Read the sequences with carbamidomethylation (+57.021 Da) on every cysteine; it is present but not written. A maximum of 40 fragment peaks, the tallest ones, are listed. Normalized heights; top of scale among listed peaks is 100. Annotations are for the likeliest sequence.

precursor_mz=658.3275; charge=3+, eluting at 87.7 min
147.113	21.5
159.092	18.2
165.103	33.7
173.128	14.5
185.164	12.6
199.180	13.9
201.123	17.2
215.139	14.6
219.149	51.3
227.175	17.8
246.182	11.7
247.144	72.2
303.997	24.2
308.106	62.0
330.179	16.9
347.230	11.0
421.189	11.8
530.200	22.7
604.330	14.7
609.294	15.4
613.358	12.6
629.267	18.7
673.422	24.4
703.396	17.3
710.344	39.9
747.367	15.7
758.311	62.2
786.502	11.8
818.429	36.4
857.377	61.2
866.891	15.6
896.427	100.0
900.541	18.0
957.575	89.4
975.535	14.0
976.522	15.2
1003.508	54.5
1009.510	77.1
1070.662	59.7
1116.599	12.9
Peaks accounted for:
m/z 147.113: y1
m/z 347.230: y3
m/z 530.200: b4
m/z 604.330: y5
m/z 629.267: b5
m/z 703.396: y6
m/z 758.311: b6
m/z 818.429: y7
m/z 857.377: b7
m/z 1003.508: y9
m/z 1116.599: y10
Ranking:
1. DHNYVEVLGQDVQESLK [99%]
Modifications: none; Formula: C85H133N23O31; Theoretical neutral mass: 1971.9538 Da; Bonds covered: 10 of 16; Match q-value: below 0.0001; Protein match: Origin recognition complex subunit 2 (ORC2, A6QNM3); Measured neutral mass: 1971.961 Da; Residues the ladder does not order: D1-Y4, G9-Q10, Q13-E14, S15-L16
Likely also present: FCIWTESAFR, 2+, precursor 658.81. Ions: b2 308.106, b3 421.189, y6 710.344, y7 896.427, y8 1009.510

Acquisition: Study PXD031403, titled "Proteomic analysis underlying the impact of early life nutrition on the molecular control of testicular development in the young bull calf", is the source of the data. Organism(s): Bos taurus. Experimental condition: material: testes parenchyma. Proteolysis was carried out with trypsin. Instrument: Q Exactive, HCD.